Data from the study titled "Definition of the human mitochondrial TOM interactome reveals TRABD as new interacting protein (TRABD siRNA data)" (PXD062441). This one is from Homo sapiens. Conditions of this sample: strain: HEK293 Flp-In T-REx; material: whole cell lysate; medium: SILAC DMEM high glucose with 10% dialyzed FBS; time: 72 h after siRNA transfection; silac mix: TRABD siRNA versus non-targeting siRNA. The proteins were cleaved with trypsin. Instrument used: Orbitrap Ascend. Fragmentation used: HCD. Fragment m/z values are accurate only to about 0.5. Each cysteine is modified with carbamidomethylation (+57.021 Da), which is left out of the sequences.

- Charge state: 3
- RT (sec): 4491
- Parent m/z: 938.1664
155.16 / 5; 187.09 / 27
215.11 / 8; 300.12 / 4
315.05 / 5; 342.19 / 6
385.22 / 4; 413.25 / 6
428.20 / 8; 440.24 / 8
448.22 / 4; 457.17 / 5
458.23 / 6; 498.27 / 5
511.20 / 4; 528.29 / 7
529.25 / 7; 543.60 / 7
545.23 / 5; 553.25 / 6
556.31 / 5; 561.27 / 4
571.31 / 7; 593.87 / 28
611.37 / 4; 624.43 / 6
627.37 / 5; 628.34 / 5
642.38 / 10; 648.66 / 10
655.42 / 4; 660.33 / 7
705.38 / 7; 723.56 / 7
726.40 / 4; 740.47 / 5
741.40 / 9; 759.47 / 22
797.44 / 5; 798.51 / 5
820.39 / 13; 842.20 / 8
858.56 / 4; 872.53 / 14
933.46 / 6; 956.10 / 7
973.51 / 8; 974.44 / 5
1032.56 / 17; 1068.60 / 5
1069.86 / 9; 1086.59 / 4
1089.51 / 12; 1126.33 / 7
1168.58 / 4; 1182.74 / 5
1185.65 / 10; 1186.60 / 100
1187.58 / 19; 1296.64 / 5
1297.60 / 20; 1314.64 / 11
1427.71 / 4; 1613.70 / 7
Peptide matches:
* TISSSLAVVDLIDAIQPGCINYDLVK[Label:13C(6)15N(2)], very strong
PTMs: a heavy SILAC label on K26 | Calculated monoisotopic mass: 2811.4819 Da | Precursor mass error: -1.6 ppm | Share of listed intensity explained: 62% | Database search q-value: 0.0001 | Protein match: Plastin-3 (PLS3, P13797) | Protein positions: 548-573 | Protein's organism: Homo sapiens | Neutral mass: 2811.477 Da
Ions assigned: 155.16 is y1 +K[Label:13C(6)15N(2)] | 872.53 is y7 | 1032.56 is y8 +C | 1089.51 is y9 +G | 545.23 is y9^2 | 1186.60 is y10 +P | 593.87 is y10^2 | 1314.64 is y11 +Q | 1427.71 is y12 +I | 1613.70 is y14 +DA | 215.11 is b2 +TI | 660.33 is b7 | 858.56 is b9 +VV | 973.51 is b10 +D | 1086.59 is b11 +L | 627.37 is y5-18 | 1168.58 is y10-18 | 1297.60 is y11-17 | 798.51 is y14-18^2 | 458.23 is b5-18 | 571.31 is b6-18 | 642.38 is b7-18 | 187.09 is a2 | 448.22 is a5 | 561.27 is a6 | 759.47 is y6 or b8 | 974.44 is b10 M+1 | 1187.58 is y10 M+1